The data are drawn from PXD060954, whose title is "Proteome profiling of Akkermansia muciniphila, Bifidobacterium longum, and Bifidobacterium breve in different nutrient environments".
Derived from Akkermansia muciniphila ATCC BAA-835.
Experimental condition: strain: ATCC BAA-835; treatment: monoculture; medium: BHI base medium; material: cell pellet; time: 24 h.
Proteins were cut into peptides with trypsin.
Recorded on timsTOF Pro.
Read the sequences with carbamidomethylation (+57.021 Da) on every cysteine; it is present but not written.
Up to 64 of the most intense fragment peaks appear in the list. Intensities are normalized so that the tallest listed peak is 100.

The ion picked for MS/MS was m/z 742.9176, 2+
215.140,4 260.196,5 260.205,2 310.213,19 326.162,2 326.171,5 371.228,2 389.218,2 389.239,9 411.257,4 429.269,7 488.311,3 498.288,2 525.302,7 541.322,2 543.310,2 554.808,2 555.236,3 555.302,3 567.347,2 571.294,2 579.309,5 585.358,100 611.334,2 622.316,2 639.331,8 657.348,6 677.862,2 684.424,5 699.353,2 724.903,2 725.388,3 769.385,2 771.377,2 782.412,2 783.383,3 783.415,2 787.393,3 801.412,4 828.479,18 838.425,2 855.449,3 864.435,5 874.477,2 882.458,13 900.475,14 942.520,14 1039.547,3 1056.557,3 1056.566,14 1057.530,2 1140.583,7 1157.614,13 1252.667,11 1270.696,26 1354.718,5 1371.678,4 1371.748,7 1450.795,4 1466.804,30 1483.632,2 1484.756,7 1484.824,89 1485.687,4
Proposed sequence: LTITNNSGVPVELK, 0.99
Modifications: none; Calculated mass: 1483.8246 Da; Error: -2.7 ppm; Matched intensity: 76%; Cleavages seen: 12 of 13; Protein: Molecular chaperone (Amuc_1789, B2UMQ1); Location: 42-55; Organism: Akkermansia muciniphila
Assigned peaks:
m/z 215.140: b2+
m/z 260.196: y2+
m/z 310.213: b3-H2O+
m/z 326.171: internal PVE
m/z 371.228: y7++
m/z 389.239: y3+
m/z 411.257: b4-H2O+
m/z 429.269: b4+
m/z 488.311: y4+
m/z 525.302: b5-H2O+
m/z 543.310: b5+
m/z 567.347: y5-H2O+
m/z 579.309: y11++
m/z 585.358: y5+
m/z 657.348: b6+
m/z 677.862: y13-NH3++
m/z 684.424: y6+
m/z 801.412: b8+
m/z 828.479: y8+
m/z 882.458: b9-H2O+
m/z 900.475: b9+
m/z 942.520: y9+
m/z 1039.547: y10-NH3+
m/z 1056.566: y10+
m/z 1140.583: y11-NH3+
m/z 1157.614: y11+
m/z 1270.696: y12+
m/z 1354.718: y13-NH3+
m/z 1371.748: y13+
m/z 1484.824: parent+